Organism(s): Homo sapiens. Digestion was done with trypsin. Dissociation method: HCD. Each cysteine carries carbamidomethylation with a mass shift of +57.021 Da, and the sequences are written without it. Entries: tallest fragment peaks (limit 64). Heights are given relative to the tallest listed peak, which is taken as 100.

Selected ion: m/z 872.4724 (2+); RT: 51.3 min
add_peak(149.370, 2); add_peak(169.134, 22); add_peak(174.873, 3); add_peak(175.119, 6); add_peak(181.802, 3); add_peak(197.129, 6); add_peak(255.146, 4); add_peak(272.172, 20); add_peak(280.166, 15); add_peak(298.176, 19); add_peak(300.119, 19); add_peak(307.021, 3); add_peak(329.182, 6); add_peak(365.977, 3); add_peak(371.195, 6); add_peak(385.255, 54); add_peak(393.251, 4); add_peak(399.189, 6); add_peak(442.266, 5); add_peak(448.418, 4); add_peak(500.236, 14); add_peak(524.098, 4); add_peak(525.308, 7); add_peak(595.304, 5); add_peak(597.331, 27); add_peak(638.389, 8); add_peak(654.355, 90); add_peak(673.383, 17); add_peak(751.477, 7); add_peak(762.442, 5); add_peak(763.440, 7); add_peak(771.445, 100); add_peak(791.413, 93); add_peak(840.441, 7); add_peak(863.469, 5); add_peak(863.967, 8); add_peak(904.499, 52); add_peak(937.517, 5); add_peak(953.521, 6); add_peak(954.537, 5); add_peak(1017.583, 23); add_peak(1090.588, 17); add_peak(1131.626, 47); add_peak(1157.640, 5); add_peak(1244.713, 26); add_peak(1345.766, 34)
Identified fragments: 175.119 y1, 272.172 y2, 385.255 y3, 597.331 y5, 654.355 y6, 791.413 y7, 904.499 y8, 1017.583 y9, 1131.626 y10, 1244.713 y11, 1345.766 y12, 673.383 y12^2, 771.445 y14^2, 300.119 b3, 399.189 b4, 500.236 b5, 840.441 b8, 953.521 b9, 1090.588 b10, 255.146 y2-NH3, 762.442 y14-H2O^2, 595.304 b6-H2O, 371.195 a4, 863.469 parent-H2O^2, 863.967 parent-NH3^2, 169.134 internal PV-CO, 197.129 internal PV, 280.166 internal PVT-H2O, 298.176 internal PVT, 329.182 internal TLN, 442.266 internal TLNL, 638.389 internal PVTLNL
Best hit: SDPVTLNLLHGPDLPR
ID confidence: near certain, 99%
Also possible: none
Mods: none
Calculated mass: 1742.9315 Da
Matched intensity: 92%